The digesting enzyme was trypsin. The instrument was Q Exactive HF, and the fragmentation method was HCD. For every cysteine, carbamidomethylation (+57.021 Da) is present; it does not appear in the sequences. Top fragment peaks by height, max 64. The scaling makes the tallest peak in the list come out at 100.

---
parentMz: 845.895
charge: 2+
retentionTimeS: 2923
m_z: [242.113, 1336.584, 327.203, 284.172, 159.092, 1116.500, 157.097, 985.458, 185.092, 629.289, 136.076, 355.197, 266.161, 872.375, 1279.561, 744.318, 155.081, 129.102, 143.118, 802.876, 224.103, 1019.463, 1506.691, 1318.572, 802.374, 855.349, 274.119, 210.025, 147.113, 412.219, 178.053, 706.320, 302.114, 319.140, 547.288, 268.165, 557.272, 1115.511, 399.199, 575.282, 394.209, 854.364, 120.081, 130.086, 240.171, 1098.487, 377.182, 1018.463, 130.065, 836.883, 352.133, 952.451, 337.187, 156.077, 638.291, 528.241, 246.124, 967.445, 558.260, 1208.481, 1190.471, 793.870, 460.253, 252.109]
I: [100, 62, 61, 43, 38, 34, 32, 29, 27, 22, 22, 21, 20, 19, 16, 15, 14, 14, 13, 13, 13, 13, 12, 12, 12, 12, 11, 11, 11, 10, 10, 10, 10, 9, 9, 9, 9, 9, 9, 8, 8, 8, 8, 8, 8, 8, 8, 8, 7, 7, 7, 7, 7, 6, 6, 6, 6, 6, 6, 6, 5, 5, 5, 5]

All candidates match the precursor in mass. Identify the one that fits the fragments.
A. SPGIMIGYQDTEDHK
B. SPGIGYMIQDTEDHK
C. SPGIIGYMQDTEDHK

The answer is B, SPGIGYMIQDTEDHK.

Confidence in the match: 0.99
Ion assignments:
- b3, 242.113
- y11, 1336.584
- a4, 327.203
- y2, 284.172
- y9, 1116.500
- a2, 157.097
- y8, 985.458
- b2, 185.092
- y5, 629.289
- imm. Y, 136.076
- b4, 355.197
- y2-H2O, 266.161
- y7, 872.375
- y10, 1279.561
- y6, 744.318
- PG internal, 155.081
- y1-H2O, 129.102
- y14²⁺+i, 802.876
- b3-H2O, 224.103
- y13, 1506.691
- y11-H2O, 1318.572
- y14²⁺, 802.374
- y7-NH3, 855.349
- y1, 147.113
- b5, 412.219
- b7, 706.320
- a6, 547.288
- PGI internal, 268.165
- b6-H2O, 557.272
- y3, 399.199
- b6, 575.282
- b5-H2O, 394.209
- y7-H2O, 854.364
- y1-NH3, 130.086
- y9-H2O, 1098.487
- prec-H2O²⁺, 836.883
- GYM internal, 352.133
- b4-H2O, 337.187
- y4, 528.241
- y8-H2O, 967.445